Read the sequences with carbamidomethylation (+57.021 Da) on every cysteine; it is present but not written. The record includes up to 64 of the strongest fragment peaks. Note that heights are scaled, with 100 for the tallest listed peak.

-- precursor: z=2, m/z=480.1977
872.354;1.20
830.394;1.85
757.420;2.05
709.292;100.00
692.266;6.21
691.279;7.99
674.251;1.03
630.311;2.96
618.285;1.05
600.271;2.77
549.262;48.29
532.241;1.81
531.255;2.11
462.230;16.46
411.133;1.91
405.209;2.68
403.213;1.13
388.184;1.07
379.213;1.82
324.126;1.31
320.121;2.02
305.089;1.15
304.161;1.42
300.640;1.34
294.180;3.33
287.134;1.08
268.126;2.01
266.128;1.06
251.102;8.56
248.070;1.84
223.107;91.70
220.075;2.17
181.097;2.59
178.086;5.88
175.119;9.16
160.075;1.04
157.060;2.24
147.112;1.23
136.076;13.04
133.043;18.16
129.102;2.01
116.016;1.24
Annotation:
133.043,Imm-C(cam)
136.076,Imm-Y
175.119,y1
220.075,internal CS-CO
223.107,a2
248.070,internal CS
251.102,b2
266.128,y5-H2O++
287.134,y2-NH3
304.161,y2
305.089,internal CSG
388.184,y3-NH3
405.209,y3
411.133,b3
462.230,y4
531.255,y5-H2O
532.241,y5-NH3
549.262,y5
691.279,y6-H2O
692.266,y6-NH3
709.292,y6
872.354,y7
Candidate: SYCSGTER
Reliability: near certain, 99%
Molecular formula: C37H58N12O16S
Precursor error: -0.6 ppm
Explained intensity: 89%

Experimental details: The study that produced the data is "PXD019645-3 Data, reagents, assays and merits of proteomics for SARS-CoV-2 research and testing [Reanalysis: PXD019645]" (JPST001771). Sample conditions: material: cells. The digesting enzyme was trypsin. Instrument of acquisition: Orbitrap Fusion Lumos.